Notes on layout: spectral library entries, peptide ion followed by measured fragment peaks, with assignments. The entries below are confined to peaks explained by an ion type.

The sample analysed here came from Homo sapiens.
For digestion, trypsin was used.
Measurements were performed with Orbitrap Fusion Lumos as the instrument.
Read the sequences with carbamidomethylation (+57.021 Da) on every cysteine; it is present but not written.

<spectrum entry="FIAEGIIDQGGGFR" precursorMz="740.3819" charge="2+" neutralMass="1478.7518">
<m_z>175.1185 185.1282 233.1647 258.1093 261.1591 493.2549 621.3130 736.3401 849.4260 962.5016 1019.5287 1148.5688 1219.6096</m_z>
<intensity>25 28 100 18 55 13 39 52 71 16 77 43 92</intensity>
<ann>"y1" "int IA" "a2" "int AEG" "b2" "y5" "y6" "y7" "y8" "y9" "y10" "y11" "y12"</ann>
</spectrum>
Reliability: 99%

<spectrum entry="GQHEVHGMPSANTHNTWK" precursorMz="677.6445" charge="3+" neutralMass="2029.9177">
<m_z>159.0910 305.1362 323.1451 333.1898 344.6613 364.6584 373.1713 434.2363 438.6911 452.1873 521.7311 522.2305 530.7354 548.2776 551.2567 569.7746 578.2809 578.7778 615.9535 660.3158 671.6404 685.3440 688.3122 745.3337 786.3871 848.3809 876.3770 900.4268 953.4577 971.4629 1058.5007 1137.5374 1138.5394 1155.5490 1343.6191</m_z>
<intensity>14 13 21 14 25 11 100 10 28 30 12 13 12 14 25 17 74 99 12 13 11 26 20 37 15 22 45 25 12 23 30 14 40 84 15</intensity>
<ann>"Imm-W" "b3-H2O" "b3" "y2" "b6²⁺" "b7-NH3²⁺" "b7²⁺" "y3" "b8²⁺" "b4" "b10-H2O²⁺" "b10-H2O²⁺ M+1" "b10²⁺" "y4" "b5" "y10-NH3²⁺" "y10²⁺" "y10²⁺ M+1" "y16³⁺" "a6" "parent-H2O³⁺" "y5" "b6" "b7" "y6" "a8" "b8" "y7" "y8-H2O" "y8" "y9" "y10-H2O" "y10-NH3" "y10" "y12"</ann>
</spectrum>
Reliability: 99%

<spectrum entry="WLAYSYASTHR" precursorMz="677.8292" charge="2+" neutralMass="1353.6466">
<m_z>136.0748 159.0914 175.1183 272.1755 300.1693 371.2047 571.2906 669.3201 734.3574 821.3878 984.4470 1055.4885 1168.5715</m_z>
<intensity>16 25 25 55 25 15 11 11 17 35 33 100 14</intensity>
<ann>"Imm-Y" "Imm-W" "y1" "a2" "b2" "b3" "y5" "parent-NH3²⁺" "y6" "y7" "y8" "y9" "y10"</ann>
</spectrum>
Reliability: 99%